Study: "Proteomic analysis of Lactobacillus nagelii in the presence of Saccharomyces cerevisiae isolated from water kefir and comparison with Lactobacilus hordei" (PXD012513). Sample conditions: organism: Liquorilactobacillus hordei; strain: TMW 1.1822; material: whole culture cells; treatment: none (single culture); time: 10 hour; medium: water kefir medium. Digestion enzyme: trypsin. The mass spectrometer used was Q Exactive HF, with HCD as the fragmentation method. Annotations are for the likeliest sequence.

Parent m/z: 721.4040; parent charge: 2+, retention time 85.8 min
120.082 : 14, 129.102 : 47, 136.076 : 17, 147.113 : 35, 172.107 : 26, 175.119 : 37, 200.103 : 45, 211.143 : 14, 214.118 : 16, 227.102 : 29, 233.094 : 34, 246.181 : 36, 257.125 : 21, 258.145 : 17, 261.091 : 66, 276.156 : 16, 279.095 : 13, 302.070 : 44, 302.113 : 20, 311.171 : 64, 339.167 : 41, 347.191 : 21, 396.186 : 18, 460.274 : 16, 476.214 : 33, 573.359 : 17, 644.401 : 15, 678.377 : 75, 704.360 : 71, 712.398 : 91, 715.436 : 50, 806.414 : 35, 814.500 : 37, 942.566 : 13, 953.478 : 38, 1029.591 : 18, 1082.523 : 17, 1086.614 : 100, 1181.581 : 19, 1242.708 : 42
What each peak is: y(11) at 1086.614, prec-H2O++ at 712.398, y(7) at 715.436, y(1)-H2O at 129.102, b(2) at 200.103, y(13) at 1242.708, b(4)-NH3 at 339.167, y(8) at 814.500, y(1) at 147.113, a(2) at 172.107, b(3) at 257.125, y(3) at 347.191, b(5)-NH3 at 396.186, y(10) at 1029.591, y(2)-H2O at 258.145, y(5) at 573.359, y(4) at 460.274, y(2) at 276.156, internal GVG at 214.118, y(6) at 644.401, y(9) at 942.566
Best hit: QAGVGSQVAALIAEK, 0.99
Modified residues: none
Theoretical neutral mass: 1440.7936 Da
Mass error: -0.1 ppm
Bonds covered: 13 of 14
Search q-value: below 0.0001
Taxon: Liquorilactobacillus hordei
Precursor neutral mass: 1440.793 Da